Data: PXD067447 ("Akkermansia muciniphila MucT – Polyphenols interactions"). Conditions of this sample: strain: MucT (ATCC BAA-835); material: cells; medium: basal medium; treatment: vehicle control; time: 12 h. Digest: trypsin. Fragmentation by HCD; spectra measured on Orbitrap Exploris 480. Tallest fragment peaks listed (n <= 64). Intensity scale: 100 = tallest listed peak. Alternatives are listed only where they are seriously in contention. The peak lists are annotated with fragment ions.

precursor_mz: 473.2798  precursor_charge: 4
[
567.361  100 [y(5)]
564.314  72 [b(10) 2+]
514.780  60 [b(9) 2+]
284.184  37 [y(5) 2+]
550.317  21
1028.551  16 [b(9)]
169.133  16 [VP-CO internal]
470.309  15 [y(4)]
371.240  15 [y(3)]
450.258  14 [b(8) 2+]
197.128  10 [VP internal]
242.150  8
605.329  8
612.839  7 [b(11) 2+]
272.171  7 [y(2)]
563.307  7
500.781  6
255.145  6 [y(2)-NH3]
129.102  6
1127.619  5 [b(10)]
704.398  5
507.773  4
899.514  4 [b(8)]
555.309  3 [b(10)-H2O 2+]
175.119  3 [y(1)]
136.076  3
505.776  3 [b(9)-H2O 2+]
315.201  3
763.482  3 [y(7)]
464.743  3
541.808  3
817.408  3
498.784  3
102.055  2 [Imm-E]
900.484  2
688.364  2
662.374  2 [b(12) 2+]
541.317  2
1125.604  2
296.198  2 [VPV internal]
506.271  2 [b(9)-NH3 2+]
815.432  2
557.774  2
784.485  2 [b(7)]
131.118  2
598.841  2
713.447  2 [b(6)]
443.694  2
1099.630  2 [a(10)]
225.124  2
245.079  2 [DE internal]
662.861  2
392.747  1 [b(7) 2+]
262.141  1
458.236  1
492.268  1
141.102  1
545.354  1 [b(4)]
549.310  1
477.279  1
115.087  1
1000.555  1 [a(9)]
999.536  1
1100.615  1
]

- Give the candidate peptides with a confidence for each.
  #1 KFRIPAADEVPVPVVPR, 0.99

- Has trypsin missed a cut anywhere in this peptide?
  2 altogether: after K1 and R3.

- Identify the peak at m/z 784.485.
  m/z 784.485 represents b(7), namely the first 7 residues (KFRIPAA), charge 1+.

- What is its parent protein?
  AsmA-like C-terminal domain-containing protein (Amuc_1323, B2UKM4), residues 481 to 497.